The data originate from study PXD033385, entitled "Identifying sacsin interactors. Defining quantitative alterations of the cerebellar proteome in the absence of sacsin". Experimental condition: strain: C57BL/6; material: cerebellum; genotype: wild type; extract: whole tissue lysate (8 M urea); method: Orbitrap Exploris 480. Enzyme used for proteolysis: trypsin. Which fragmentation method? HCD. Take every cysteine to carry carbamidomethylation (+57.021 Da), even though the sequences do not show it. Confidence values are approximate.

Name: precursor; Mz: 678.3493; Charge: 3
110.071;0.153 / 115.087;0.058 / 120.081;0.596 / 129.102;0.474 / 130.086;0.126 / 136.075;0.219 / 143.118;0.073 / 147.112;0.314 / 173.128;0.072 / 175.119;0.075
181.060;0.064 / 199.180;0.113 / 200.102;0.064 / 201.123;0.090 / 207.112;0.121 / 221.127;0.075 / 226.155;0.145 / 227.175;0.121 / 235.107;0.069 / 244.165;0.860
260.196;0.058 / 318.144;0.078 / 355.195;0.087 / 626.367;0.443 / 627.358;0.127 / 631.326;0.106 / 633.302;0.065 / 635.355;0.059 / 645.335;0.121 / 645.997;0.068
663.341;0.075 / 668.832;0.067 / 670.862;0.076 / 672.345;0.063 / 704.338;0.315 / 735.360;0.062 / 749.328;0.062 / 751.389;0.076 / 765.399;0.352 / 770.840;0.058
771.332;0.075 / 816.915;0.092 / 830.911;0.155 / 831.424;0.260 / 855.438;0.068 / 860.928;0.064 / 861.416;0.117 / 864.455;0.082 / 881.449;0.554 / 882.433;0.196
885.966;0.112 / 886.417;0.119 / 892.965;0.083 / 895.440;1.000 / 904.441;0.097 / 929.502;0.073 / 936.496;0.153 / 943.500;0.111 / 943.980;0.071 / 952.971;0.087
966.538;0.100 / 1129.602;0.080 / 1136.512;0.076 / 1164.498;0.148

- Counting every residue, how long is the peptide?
  Length: 16 residues.

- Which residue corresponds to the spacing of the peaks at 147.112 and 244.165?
  The separation is 97.053, consistent with proline (P) at residue mass 97.053.

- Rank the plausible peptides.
  RILQDYRNPLMEMEPK
Assignment confidence: very high

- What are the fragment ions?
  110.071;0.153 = n/a / 115.087;0.058 = n/a / 120.081;0.596 = n/a / 129.102;0.474 = y1-H2O / 130.086;0.126 = y1-NH3 / 136.075;0.219 = imm(Y) / 143.118;0.073 = n/a / 147.112;0.314 = y1 / 173.128;0.072 = n/a / 175.119;0.075 = n/a
181.060;0.064 = n/a / 199.180;0.113 = internal IL-CO / 200.102;0.064 = n/a / 201.123;0.090 = n/a / 207.112;0.121 = n/a / 221.127;0.075 = n/a / 226.155;0.145 = y2-H2O / 227.175;0.121 = internal IL / 235.107;0.069 = n/a / 244.165;0.860 = y2
260.196;0.058 = n/a / 318.144;0.078 = n/a / 355.195;0.087 = y3-H2O / 626.367;0.443 = b5 / 627.358;0.127 = n/a / 631.326;0.106 = n/a / 633.302;0.065 = y5 / 635.355;0.059 = b10++ / 645.335;0.121 = n/a / 645.997;0.068 = n/a
663.341;0.075 = n/a / 668.832;0.067 = n/a / 670.862;0.076 = n/a / 672.345;0.063 = precursor-H2O+++ / 704.338;0.315 = y11++ / 735.360;0.062 = n/a / 749.328;0.062 = n/a / 751.389;0.076 = n/a / 765.399;0.352 = b12++ / 770.840;0.058 = n/a
771.332;0.075 = n/a / 816.915;0.092 = n/a / 830.911;0.155 = b13++ / 831.424;0.260 = n/a / 855.438;0.068 = n/a / 860.928;0.064 = n/a / 861.416;0.117 = n/a / 864.455;0.082 = n/a / 881.449;0.554 = n/a / 882.433;0.196 = y14++
885.966;0.112 = n/a / 886.417;0.119 = n/a / 892.965;0.083 = n/a / 895.440;1.000 = b14++ / 904.441;0.097 = n/a / 929.502;0.073 = n/a / 936.496;0.153 = n/a / 943.500;0.111 = n/a / 943.980;0.071 = b15++ / 952.971;0.087 = n/a
966.538;0.100 = n/a / 1129.602;0.080 = n/a / 1136.512;0.076 = n/a / 1164.498;0.148 = n/a

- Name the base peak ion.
  The ion at m/z 895.440 is b14++, corresponding to the first 14 residues (RILQDYRNPLMEME), charge 2+.

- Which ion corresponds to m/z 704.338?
  The peak at m/z 704.338 comes from y11++, that is, the last 11 residues (YRNPLMEMEPK), charge 2+.